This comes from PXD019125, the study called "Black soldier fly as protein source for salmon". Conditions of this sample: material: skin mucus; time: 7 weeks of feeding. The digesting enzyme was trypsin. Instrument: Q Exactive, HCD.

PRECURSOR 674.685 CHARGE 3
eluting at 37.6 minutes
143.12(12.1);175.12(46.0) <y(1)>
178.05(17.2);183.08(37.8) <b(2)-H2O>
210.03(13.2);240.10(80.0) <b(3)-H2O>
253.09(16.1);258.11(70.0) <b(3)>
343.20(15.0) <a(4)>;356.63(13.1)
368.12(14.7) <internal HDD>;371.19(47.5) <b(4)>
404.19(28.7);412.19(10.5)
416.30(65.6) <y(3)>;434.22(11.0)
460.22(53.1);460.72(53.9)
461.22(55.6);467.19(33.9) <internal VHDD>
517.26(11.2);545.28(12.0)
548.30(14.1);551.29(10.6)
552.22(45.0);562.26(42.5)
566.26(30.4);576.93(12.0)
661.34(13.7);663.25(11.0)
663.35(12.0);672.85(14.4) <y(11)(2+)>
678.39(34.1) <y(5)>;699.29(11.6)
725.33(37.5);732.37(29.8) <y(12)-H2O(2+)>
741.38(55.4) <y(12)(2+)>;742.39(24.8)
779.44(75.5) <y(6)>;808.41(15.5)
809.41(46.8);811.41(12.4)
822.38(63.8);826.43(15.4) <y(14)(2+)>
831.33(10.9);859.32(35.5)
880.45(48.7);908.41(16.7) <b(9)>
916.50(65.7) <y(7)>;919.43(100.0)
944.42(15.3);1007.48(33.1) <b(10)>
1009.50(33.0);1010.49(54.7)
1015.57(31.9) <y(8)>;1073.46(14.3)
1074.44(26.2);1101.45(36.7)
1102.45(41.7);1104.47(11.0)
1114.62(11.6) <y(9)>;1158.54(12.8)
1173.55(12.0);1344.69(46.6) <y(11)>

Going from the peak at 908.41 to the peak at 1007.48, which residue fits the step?
The step is 99.07; valine (V) has residue mass 99.07 and matches it.

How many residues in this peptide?
Residue count: 18.

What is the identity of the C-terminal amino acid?
R (arginine).

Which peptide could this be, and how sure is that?
[Acetyl]-ASGIAVHDDVVHTFDKIR, probability 0.99

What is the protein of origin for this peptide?
Cofilin-2 (COF2, B9ELX6), residues 2 to 19.

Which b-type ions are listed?
b3, b4, b9 and b10.

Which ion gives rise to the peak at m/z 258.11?
m/z 258.11 corresponds to b(3), i.e. the first 3 residues (ASG), charge 1+.

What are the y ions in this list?
y1, y3, y5, y6, y7, y8, y9, y11, y12 and y14.